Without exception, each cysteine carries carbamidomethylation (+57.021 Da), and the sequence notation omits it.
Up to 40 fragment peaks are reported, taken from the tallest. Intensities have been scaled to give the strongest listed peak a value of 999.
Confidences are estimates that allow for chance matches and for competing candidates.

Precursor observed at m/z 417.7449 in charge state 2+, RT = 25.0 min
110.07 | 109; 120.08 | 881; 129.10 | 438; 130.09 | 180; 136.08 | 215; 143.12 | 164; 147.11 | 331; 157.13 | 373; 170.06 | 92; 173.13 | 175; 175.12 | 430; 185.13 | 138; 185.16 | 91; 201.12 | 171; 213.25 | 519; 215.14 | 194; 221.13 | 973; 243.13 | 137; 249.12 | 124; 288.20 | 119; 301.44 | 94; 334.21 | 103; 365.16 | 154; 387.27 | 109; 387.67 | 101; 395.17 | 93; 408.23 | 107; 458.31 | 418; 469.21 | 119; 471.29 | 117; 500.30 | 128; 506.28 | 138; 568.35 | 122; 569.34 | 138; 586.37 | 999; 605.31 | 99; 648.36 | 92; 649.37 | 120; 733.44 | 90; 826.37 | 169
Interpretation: TFQAVLR 0.99
Modifications: none
Calculated monoisotopic mass: 833.4759 Da
Matched intensity: 46%
Backbone bonds with an ion: 6 of 6
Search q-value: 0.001
Source protein: Integrator complex assembly factor BRAT1 (brat1, Q1RLU1)
Protein positions: 465-471
Organism: Danio rerio
Residues the ladder does not order: none
Fragment matches:
  120.08 immonium F
  175.12 y1
  221.13 a2
  249.12 b2
  288.20 y2
  387.27 y3
  458.31 y4
  569.34 y5-NH3
  586.37 y5
  733.44 y6

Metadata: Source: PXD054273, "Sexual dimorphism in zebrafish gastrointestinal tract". Sample organism: Danio rerio. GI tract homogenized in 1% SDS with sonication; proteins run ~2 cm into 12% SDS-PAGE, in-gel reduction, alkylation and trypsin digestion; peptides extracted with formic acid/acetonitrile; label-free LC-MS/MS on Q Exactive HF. Recorded for this sample: material: gastrointestinal tract. Proteins were proteolysed with trypsin. These are HCD spectra acquired on Q Exactive HF.